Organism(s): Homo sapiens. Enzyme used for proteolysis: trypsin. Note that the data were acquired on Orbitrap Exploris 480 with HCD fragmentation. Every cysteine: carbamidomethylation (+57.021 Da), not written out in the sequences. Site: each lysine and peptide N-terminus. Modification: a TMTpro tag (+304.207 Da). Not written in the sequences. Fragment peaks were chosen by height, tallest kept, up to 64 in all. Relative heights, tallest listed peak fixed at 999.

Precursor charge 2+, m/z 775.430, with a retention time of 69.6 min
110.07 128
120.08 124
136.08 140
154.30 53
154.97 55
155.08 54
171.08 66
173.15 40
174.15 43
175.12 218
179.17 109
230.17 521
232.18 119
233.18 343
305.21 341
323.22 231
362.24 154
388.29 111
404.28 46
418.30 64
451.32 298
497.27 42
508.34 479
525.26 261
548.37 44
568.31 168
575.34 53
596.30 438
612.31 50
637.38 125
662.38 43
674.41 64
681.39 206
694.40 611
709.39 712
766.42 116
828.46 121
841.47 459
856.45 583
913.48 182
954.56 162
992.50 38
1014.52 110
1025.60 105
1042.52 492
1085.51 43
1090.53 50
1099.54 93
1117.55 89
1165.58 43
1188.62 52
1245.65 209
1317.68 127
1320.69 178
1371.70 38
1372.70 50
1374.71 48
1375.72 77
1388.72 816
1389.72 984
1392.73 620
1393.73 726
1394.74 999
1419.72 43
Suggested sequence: GM[Dioxidation]ALFGEGK 90%
Chemical formula: C56[13C]14H114N12[15N]4O20S | Intensity explained: 45% | Protein: Apolipoprotein B-100 (APOB, P04114) | Location: 3006-3014 | Neutral mass: 1548.845 Da
Fragment assignments: 451.32 -> y1 +K, 508.34 -> y2 +G, 637.38 -> y3 +E, 694.40 -> y4 +G, 841.47 -> y5 +F, 954.56 -> y6 +L, 1025.60 -> y7 +A, 1188.62 -> y8 +M[Dioxidation], 362.24 -> b1 +G, 525.26 -> b2 +M[Dioxidation], 596.30 -> b3 +A, 709.39 -> b4 +L, 856.45 -> b5 +F, 913.48 -> b6 +G, 1042.52 -> b7 +E, 1099.54 -> b8 +G, 497.27 -> a2, 568.31 -> a3, 681.39 -> a4, 828.46 -> a5, 1014.52 -> a7, 766.42 -> p-H2O 2+, 120.08 -> imm(F), 305.21 -> tag ion